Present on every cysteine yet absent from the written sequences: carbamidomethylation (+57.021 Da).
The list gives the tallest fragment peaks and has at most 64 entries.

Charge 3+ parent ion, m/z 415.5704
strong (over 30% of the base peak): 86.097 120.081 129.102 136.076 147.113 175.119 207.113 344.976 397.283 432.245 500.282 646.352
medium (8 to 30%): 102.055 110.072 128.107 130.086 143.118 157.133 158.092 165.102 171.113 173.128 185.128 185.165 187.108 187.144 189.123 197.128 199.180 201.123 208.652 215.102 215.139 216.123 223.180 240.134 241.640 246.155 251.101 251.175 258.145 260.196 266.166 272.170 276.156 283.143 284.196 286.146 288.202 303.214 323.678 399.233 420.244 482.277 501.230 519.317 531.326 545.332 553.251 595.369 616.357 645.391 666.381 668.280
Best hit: (+42.01)-SRLTVDDIRK
ID confidence: likely
Matched peaks:
- immonium L/I, 86.097
- y1-H2O, 129.102
- y1, 147.113
- b4, 500.282
- y5, 646.352
- y1-NH3, 130.086
- b4-H2O, 482.277
- y4, 531.326
- y3^2, 208.652
- b3, 399.233
- y4^2, 266.166
- a1, 102.055
- y2, 303.214
- b4-H2O^2, 241.640
- y5^2, 323.678

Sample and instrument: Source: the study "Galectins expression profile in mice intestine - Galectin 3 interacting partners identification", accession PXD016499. Derived from Mus musculus. Experimental condition: strain: C57BL/6; material: jejunum enterocytes. Cleaved with trypsin. The fragmentation method was HCD.